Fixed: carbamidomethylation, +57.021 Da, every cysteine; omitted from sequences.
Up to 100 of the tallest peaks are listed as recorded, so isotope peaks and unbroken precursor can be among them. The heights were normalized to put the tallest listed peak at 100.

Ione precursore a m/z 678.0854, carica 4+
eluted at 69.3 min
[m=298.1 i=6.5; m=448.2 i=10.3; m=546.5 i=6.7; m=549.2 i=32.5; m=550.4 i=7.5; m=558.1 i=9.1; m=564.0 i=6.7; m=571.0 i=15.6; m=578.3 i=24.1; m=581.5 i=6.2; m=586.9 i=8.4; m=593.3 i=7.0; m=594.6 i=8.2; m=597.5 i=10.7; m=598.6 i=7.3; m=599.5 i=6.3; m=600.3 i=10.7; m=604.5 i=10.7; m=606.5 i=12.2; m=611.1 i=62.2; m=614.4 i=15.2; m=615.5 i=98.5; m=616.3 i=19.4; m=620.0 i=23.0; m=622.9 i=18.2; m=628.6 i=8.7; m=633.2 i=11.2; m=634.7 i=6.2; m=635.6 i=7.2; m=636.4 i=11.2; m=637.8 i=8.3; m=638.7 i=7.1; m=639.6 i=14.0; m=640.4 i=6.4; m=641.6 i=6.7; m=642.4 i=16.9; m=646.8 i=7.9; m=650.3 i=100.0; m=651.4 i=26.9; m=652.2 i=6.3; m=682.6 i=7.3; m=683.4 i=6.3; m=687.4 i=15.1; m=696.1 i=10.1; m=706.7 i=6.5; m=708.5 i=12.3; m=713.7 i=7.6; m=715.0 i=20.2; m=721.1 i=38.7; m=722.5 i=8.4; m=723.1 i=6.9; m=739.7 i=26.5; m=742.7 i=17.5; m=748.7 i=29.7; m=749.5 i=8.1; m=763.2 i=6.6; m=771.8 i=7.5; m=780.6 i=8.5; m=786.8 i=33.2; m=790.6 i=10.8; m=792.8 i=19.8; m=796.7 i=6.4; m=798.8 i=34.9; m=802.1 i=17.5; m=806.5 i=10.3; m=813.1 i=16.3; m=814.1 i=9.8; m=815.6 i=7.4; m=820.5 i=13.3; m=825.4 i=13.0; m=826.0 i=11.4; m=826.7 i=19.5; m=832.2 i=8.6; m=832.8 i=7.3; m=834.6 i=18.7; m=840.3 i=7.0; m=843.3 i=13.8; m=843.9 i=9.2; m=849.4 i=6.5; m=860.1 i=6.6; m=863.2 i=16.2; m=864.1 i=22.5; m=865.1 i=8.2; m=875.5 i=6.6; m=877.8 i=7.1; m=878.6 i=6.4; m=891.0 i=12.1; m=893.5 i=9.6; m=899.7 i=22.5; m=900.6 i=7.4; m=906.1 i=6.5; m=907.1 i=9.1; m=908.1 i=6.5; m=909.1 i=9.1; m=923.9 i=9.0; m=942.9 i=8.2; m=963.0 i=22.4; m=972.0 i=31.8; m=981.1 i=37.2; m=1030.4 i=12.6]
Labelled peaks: 448.2 = y(3)+ +CLR | 549.2 = y(4)+ +T | 650.3 = y(5)+ +T | 806.5 = y(7)+ +GV | 893.5 = y(8)+ +S | 642.4 = y(12)++ | 798.8 = y(22)+++ | 849.4 = b(8)+ | 909.1 = b(17)++ | 981.1 = b(19)++ +SG | 875.5 = y(8)-H2O+ | 298.1 = b(3)-H2O+ | 972.0 = b(19)-H2O++ | 550.4 = y(4)+ isotope | 651.4 = y(5)+ isotope
ID: LTTPTYGDLN[+0.9840]HLVSATMSGVTTCLR (very likely)
Modified residues: deamidation on N10
Monoisotopic mass: 2708.3150 Da
Precursor error: -0.9 ppm
Intensity explained: 23%
Observed mass: 2708.312 Da

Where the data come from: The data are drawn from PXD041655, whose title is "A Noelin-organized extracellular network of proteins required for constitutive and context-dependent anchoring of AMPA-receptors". Species in the dataset: Mus musculus and Rattus norvegicus. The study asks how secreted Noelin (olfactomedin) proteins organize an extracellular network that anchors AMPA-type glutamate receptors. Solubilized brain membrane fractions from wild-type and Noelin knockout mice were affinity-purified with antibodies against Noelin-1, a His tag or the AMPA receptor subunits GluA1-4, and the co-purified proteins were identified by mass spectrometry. The digestion used trypsin. The spectra were recorded with CID fragmentation. Fragment masses are of low resolution, good to about 0.5 m/z.